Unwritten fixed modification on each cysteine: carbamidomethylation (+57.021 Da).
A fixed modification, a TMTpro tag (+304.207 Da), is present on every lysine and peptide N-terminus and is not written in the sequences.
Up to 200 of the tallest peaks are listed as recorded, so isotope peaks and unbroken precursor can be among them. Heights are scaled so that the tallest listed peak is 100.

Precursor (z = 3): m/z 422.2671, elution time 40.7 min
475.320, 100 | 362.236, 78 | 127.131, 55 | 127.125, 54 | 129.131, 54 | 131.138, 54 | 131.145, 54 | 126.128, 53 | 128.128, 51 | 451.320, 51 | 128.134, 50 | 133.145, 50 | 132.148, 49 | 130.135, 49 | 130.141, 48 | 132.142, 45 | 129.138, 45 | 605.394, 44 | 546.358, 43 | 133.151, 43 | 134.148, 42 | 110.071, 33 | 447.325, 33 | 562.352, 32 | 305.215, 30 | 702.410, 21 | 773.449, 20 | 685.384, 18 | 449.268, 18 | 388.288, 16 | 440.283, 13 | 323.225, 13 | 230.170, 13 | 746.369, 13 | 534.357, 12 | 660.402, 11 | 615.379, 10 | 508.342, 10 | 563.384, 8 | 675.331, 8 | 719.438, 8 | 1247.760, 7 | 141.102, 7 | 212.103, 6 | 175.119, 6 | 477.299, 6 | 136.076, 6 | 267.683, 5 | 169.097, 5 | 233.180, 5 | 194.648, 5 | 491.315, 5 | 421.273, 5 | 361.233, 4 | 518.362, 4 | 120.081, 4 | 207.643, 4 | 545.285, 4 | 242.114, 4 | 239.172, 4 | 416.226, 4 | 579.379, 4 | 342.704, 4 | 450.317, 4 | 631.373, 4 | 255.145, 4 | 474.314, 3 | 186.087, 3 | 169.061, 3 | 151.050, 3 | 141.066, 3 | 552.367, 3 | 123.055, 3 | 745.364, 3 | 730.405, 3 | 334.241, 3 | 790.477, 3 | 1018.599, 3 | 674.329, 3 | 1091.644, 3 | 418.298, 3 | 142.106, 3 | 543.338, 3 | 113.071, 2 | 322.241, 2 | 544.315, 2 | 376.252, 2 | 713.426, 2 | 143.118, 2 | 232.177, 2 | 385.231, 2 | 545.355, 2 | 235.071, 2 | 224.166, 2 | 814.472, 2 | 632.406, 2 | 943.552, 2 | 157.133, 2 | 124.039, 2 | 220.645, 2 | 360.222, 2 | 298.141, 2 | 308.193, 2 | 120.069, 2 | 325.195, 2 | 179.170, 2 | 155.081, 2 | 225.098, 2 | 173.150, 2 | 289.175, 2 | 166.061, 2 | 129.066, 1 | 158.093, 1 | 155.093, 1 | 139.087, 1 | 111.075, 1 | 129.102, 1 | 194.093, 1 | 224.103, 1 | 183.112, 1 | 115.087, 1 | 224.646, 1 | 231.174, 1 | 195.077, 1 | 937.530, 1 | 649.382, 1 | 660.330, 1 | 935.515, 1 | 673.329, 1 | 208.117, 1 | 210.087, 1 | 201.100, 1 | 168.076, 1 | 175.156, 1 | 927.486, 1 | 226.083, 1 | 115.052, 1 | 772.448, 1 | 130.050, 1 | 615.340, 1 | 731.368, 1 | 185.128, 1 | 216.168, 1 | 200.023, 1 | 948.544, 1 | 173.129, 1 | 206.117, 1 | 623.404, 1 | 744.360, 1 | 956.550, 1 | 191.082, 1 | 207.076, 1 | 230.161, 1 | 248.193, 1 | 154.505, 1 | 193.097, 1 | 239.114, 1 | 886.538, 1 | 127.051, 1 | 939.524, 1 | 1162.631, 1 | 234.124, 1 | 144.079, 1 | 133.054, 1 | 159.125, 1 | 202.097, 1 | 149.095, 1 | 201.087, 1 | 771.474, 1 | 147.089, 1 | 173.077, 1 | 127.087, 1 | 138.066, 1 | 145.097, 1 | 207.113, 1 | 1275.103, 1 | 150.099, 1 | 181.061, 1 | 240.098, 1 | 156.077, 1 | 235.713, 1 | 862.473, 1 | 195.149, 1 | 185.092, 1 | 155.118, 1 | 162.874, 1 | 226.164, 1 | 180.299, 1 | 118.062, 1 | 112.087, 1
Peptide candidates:
* LGQGPGK - fairly high, 90%
Elemental formula: C44[13C]14H99N11[15N]4O15
Monoisotopic mass: 1263.7796 Da
Intensity explained: 64%
Bonds covered: 5 of 6
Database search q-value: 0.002
Order taken from the database: Q3-G4
Peaks accounted for: b2 at 475.320, reporter at 127.131, reporter at 127.125, reporter at 129.131, reporter at 131.138, reporter at 131.145, reporter at 126.128, reporter at 128.128, y1 at 451.320, reporter at 128.134, reporter at 133.145, reporter at 132.148, reporter at 130.135, reporter at 130.141, reporter at 132.142, reporter at 129.138, y3 at 605.394, reporter at 133.151, reporter at 134.148, a2 at 447.325, intact tag at 305.215, y5-NH3 at 773.449, b4 at 660.402, y2 at 508.342, GPG internal at 212.103, y2-NH3 at 491.315, y5 at 790.477, b1 at 418.298, b6 at 814.472, a4 at 632.406, y1++ at 226.164

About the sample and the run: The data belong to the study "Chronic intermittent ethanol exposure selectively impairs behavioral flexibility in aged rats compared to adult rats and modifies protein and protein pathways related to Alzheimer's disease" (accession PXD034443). Species: Rattus norvegicus. Proteins were subjected to digestion with trypsin. Which instrument? Q Exactive HF.